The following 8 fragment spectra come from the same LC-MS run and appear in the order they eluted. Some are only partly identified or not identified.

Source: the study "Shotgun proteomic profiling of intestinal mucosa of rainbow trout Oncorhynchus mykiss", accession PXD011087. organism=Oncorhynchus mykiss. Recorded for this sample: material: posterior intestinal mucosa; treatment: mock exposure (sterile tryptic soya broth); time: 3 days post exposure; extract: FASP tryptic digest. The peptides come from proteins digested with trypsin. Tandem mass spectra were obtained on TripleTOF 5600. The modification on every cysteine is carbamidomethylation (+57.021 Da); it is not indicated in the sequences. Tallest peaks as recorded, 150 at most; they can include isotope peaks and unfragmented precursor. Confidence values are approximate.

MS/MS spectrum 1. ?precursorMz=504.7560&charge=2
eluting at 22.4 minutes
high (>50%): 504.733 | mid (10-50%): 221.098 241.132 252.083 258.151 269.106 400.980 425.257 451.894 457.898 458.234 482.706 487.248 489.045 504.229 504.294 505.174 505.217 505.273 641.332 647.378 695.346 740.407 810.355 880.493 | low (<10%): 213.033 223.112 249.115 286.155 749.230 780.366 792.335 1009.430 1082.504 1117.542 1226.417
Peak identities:
* 425.257 = y(3) +LHR
* 641.332 = y(5) +TD
* 740.407 = y(6) +V
* 269.106 = b(2) +MH
ID: MHVTDLHR
Match probability: 90%
Modifications: none | Precursor error: +0.4 ppm | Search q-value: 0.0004 | Neutral mass: 1007.497 Da

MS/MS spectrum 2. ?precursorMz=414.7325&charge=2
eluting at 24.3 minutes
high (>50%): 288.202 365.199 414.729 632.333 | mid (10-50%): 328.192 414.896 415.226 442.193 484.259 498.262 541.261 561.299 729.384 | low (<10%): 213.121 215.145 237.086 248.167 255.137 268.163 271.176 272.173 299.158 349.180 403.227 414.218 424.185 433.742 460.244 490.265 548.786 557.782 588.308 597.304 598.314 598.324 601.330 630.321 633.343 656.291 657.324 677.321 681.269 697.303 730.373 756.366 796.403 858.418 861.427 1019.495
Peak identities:
* 288.202 = y(2) +IR
* 403.227 = y(3) +D
* 490.265 = y(4) +S
* 561.299 = y(5) +A
* 632.333 = y(6) +A
* 729.384 = y(7) +P
* 365.199 = y(7) 2+
* 268.163 = b(3) +VPA
* 541.261 = b(6) +ASD
* 271.176 = y(2)-NH3
* 414.729 = p 2+
* 442.193 = int(PAASD)
* 633.343 = y(6) iso1
ID: VPAASDIR
Match probability: 99%
Modifications: none | Precursor error: +0.4 ppm | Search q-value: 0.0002 | Neutral mass: 827.450 Da

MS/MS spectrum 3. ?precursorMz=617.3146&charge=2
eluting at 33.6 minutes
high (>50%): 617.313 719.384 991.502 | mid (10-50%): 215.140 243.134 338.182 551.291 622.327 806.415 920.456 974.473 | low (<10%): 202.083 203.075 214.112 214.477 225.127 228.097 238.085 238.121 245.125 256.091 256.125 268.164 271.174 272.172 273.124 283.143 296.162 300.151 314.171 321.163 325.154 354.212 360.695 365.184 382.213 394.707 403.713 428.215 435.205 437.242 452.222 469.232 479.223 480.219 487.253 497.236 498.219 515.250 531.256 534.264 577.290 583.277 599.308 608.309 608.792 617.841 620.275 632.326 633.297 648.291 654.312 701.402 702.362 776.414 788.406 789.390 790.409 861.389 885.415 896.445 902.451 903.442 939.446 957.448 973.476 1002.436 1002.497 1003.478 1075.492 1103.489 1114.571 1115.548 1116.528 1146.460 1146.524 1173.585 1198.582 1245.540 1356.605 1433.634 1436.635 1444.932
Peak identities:
* 338.182 = y(2) +YR
* 551.291 = y(4) +NV
* 622.327 = y(5) +A
* 719.384 = y(6) +P
* 806.415 = y(7) +S
* 403.713 = y(7) 2+
* 920.456 = y(8) +N
* 991.502 = y(9) +A
* 243.134 = b(2) +EI
* 314.171 = b(3) +A
* 428.215 = b(4) +N
* 515.250 = b(5) +S
* 896.445 = b(9)
* 534.264 = y(4)-NH3
* 702.362 = y(6)-NH3
* 788.406 = y(7)-H2O
* 789.390 = y(7)-NH3
* 394.707 = y(7)-H2O 2+
* 902.451 = y(8)-H2O
* 903.442 = y(8)-NH3
* 452.222 = y(8)-NH3 2+
* 973.476 = y(9)-H2O
* 974.473 = y(9)-NH3
* 487.253 = y(9)-H2O 2+
* 225.127 = b(2)-H2O
* 296.162 = b(3)-H2O
* 497.236 = b(5)-H2O
* 498.219 = b(5)-NH3
* 215.140 = a(2)
* 608.309 = p-H2O 2+
* 608.792 = p-NH3 2+
* 617.313 = p 2+
* 202.083 = int(NS)
* 283.143 = int(PAN)
ID: EIANSPANVYR
Match probability: 99%
Modifications: none | Precursor error: -0.2 ppm | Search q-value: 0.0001 | Neutral mass: 1232.615 Da

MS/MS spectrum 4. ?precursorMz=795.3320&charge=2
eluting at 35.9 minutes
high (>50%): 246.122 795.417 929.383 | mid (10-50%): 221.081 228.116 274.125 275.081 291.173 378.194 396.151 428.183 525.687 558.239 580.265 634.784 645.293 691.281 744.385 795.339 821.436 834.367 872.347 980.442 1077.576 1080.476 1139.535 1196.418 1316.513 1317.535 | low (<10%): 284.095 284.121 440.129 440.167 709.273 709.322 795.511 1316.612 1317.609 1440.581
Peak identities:
* 378.194 = y(4)
* 580.265 = y(6) +SD
* 872.347 = y(8) +YE
* 929.383 = y(9) +G
* 274.125 = b(2) +CI
* 691.281 = y(7)-H2O
* 246.122 = a(2)
ID: CICNIGYESDSSGK
Match probability: 90%
Modifications: only the fixed ones | Precursor error: -0.2 ppm | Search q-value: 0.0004 | Neutral mass: 1588.649 Da

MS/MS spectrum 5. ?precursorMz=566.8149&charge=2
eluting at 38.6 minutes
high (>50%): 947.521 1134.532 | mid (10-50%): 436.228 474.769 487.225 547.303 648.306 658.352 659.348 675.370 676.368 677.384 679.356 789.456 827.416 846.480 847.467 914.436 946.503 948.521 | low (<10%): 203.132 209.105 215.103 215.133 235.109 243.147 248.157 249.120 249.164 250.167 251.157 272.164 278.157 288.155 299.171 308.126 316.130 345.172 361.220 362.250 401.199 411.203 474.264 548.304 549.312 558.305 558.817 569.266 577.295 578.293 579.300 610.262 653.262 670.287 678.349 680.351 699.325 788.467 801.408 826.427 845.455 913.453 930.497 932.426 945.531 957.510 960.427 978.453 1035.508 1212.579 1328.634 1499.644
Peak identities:
* 248.157 = y(2) +TK
* 547.303 = y(5) +GEL
* 675.370 = y(6) +Q
* 788.467 = y(7) +I
* 845.455 = y(8) +G
* 946.503 = y(9) +T
* 288.155 = b(3) +SVT
* 345.172 = b(4) +G
* 658.352 = y(6)-NH3
* 558.305 = p-NH3 2+
* 548.304 = y(5) iso1
* 549.312 = y(5) iso2
ID: SVTGIQGELTK
Match probability: 90%
Modifications: none | Precursor error: +1.5 ppm | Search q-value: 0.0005 | Neutral mass: 1131.615 Da

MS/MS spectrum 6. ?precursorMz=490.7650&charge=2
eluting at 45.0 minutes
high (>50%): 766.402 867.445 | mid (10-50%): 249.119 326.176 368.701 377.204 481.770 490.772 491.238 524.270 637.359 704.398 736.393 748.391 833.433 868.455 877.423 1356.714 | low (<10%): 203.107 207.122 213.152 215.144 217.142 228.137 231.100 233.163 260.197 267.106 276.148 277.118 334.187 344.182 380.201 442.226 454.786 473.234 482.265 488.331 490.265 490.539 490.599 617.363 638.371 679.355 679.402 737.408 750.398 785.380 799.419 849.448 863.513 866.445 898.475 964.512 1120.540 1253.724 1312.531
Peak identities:
* 377.204 = y(3) +TEK
* 524.270 = y(4) +F
* 637.359 = y(5) +L
* 766.402 = y(6) +E
* 867.445 = y(7) +T
* 215.144 = b(2) +IT
* 344.182 = b(3) +E
* 748.391 = y(6)-H2O
* 849.448 = y(7)-H2O
* 326.176 = b(3)-H2O
* 481.770 = p-H2O 2+
* 482.265 = p-NH3 2+
* 490.772 = p 2+
* 231.100 = int(TE)
* 868.455 = y(7) iso1
ID: ITELFTEK
Match probability: 90%
Modifications: none | Precursor error: -7.3 ppm | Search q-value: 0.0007 | Neutral mass: 979.515 Da

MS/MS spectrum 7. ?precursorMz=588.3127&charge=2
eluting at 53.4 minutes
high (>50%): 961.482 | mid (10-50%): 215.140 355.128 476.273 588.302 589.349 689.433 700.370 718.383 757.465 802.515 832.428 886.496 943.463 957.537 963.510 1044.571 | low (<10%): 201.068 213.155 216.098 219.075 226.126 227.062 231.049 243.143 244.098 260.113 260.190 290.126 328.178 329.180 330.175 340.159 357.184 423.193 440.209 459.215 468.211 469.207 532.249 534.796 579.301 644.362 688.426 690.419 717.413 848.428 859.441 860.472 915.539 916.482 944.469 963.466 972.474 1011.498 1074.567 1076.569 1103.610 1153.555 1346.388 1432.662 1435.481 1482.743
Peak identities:
* 476.273 = y(4)
* 717.413 = y(6) +QL
* 832.428 = y(7) +D
* 961.482 = y(8) +E
* 1074.567 = y(9) +L
* 215.140 = b(2) +TL
* 459.215 = b(4) +ED
* 943.463 = y(8)-H2O
* 1011.498 = b(9)-H2O
* 579.301 = p-H2O 2+
* 329.180 = int(QLS)
* 944.469 = y(8)-H2O iso1
ID: TLEDQLSEIK
Match probability: 40%
Competing matches: TLEDQLSELK (40%); TIEDQLSELK (20%)
Mass alone cannot separate the I and L versions.
Neutral mass: 1174.611 Da

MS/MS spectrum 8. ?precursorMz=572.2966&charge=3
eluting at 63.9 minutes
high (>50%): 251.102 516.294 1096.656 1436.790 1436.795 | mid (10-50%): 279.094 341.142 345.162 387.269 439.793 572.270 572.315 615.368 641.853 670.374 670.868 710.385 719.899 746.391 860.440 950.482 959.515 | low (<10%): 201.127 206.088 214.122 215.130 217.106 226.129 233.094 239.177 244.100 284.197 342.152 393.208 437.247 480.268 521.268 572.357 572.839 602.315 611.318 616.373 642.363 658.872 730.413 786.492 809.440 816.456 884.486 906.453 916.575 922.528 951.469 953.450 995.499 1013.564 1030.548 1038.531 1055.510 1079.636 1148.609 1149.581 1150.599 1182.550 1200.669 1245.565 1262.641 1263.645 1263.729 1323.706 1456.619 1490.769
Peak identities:
* 387.269 = y(3) +VLR
* 730.413 = y(6) +DVE
* 1096.656 = y(9) +PLR
* 641.853 = y(11) 2+ +AD
* 670.374 = y(12) 2+ +G
* 1436.790 = y(13) +P
* 279.094 = b(2) +DY
* 1079.636 = y(9)-NH3
* 710.385 = y(13)-NH3 2+
* 1182.550 = b(11)-NH3
* 251.102 = a(2)
ID: DYPGADPLRDVEVLR
Match probability: 90%
Modifications: none | Precursor error: -0.4 ppm | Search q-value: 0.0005 | Neutral mass: 1713.868 Da